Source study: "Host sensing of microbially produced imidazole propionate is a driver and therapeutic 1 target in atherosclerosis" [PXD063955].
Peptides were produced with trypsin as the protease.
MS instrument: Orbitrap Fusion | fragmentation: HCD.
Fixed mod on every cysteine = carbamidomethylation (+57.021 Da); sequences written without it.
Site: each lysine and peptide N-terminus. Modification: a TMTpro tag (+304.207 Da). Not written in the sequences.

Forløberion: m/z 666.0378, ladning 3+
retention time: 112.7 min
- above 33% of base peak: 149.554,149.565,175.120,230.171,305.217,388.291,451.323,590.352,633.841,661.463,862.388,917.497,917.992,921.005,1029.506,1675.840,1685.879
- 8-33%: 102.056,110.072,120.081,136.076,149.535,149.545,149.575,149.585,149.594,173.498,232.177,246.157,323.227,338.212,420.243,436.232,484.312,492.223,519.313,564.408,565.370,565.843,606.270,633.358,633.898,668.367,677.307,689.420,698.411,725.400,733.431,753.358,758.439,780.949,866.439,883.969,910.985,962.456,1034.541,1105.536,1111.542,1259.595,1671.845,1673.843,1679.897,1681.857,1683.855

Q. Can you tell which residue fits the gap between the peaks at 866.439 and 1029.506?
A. Gap of 163.067 observed, consistent with residue mass 163.063 for tyrosine (Y).

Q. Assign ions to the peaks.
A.
175.120	y1 +R
436.232	y3 +FN
753.358	y6 +STE
866.439	y7 +I
1029.506	y8 +Y
1259.595	y10 +TE
484.312	b3(2+) +KTE
565.843	b4(2+) +Y
780.949	b8(2+)
102.056	immonium E
120.081	immonium F
136.076	immonium Y
305.217	whole tag

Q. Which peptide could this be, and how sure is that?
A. KTEYISTEFNR - confident
Probable second peptide in the scan: DVAVSEEVGQAACEAR, 3+, precursor 665.66. Ions: y2 246.157, b2 519.313, b3 590.352, y5 606.270, y6 677.307, b4 689.420, y8 862.388, b7 1034.541